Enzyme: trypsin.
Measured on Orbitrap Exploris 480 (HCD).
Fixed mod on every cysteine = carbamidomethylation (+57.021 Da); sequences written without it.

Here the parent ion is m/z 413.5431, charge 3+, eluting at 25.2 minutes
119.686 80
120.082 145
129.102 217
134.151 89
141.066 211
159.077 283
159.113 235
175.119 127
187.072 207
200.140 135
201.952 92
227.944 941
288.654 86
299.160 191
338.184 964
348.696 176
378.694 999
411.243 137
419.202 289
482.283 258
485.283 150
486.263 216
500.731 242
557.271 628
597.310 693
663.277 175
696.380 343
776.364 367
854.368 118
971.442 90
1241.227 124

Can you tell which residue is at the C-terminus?
R, arginine.

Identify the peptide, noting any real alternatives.
GEENLVDAHVR - confident

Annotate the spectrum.
- 175.119: y(1)+
- 411.243: y(3)+
- 482.283: y(4)+
- 597.310: y(5)+
- 299.160: y(5)++
- 696.380: y(6)+
- 348.696: y(6)++
- 187.072: b(2)+
- 159.077: a(2)+

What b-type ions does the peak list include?
b2.

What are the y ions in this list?
y1, y3, y4, y5 and y6.

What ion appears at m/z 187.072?
Peak at m/z 187.072, assigned b(2)+: the first 2 residues (GE), charge 1+.

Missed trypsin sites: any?
No site was missed.